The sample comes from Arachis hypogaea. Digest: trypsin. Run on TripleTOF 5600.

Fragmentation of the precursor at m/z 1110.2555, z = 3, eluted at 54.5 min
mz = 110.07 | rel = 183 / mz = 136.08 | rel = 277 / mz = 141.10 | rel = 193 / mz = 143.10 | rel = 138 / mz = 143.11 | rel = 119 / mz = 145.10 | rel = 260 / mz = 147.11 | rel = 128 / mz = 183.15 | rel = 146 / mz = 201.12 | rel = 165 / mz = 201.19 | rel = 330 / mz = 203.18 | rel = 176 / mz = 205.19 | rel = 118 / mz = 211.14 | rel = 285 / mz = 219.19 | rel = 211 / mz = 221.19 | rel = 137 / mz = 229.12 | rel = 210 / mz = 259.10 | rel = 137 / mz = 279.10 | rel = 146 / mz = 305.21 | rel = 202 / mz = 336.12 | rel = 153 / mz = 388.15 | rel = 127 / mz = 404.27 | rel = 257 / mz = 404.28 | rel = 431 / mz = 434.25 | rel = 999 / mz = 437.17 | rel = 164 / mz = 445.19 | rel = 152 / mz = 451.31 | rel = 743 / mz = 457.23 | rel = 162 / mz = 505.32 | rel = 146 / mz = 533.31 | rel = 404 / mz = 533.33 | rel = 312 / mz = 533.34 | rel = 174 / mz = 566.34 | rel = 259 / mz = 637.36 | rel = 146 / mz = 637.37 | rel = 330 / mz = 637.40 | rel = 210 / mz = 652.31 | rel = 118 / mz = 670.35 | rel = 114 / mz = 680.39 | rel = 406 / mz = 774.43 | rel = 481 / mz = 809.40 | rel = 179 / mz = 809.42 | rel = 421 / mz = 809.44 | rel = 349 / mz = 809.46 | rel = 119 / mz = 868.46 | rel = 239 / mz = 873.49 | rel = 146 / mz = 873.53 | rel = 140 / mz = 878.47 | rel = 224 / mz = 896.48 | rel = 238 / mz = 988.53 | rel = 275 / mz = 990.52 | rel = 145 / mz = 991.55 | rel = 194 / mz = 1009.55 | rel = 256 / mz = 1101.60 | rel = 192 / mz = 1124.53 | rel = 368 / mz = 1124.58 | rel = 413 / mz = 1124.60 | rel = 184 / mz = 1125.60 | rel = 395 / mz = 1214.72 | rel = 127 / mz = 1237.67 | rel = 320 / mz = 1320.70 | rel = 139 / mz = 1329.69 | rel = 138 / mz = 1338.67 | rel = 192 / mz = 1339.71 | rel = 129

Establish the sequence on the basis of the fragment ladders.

The precursor ion (m/z 1110.2555, charge 3+) has a neutral mass of 3327.745 Da.

y ladder as read from the C-terminus, with water plus a proton (19.018) as the base:
y1 451.31: +432.29 = K(+304.21)
y2 566.34: +115.03 = D
y3 637.37: +71.03 = A
y4 774.43: +137.06 = H
y5 873.49: +99.06 = V
y6 988.53: +115.04 = D
y7 1101.60: +113.07 = L/I
Remaining mass between the last y ion and MH+: 2227.15 = an unresolved gap

b ladder, read from the N-terminal end, beginning with a proton (1.007):
b1 434.25: +433.24 = E with the terminal +304.21
b2 533.33: +99.08 = V
b3 680.39: +147.06 = F
b4 809.44: +129.05 = E
b5 896.48: +87.04 = S
b6 1009.55: +113.07 = L/I
b7 1124.58: +115.03 = D
b8 1237.67: +113.09 = L/I

Given the precursor mass, the b ion at 1237.67 and the y ion at 1101.60 break bonds that are 990.49 apart: an unresolved gap

Putting the steps together: (itraq8)-EVFESLDL<gap 990.49>LDVHADK(itraq8). This is not a full sequence. Read L as L or I.

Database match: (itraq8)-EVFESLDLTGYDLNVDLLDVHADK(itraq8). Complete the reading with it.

Gap 990.49 -> TGYDLNVDL (990.466)
The peptide's calculated mass is 3327.734 Da.

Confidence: 99%
Fragment ions: [(110.07, "imm(H)"), (136.08, "imm(Y)"), (201.12, "internal SL"), (229.12, "internal LD"), (279.10, "internal YD"), (336.12, "internal GYD"), (434.25, "b1"), (437.17, "internal TGYD"), (445.19, "internal ESLD"), (451.31, "y1"), (457.23, "internal DLLD"), (505.32, "a2"), (533.33, "b2"), (566.34, "y2"), (637.37, "y3"), (680.39, "b3"), (774.43, "y4"), (809.44, "b4"), (873.49, "y5"), (878.47, "b5-H2O"), (896.48, "b5"), (988.53, "y6"), (991.55, "b6-H2O"), (1009.55, "b6"), (1101.60, "y7"), (1124.58, "b7"), (1214.72, "y8"), (1237.67, "b8"), (1320.70, "b9-H2O")]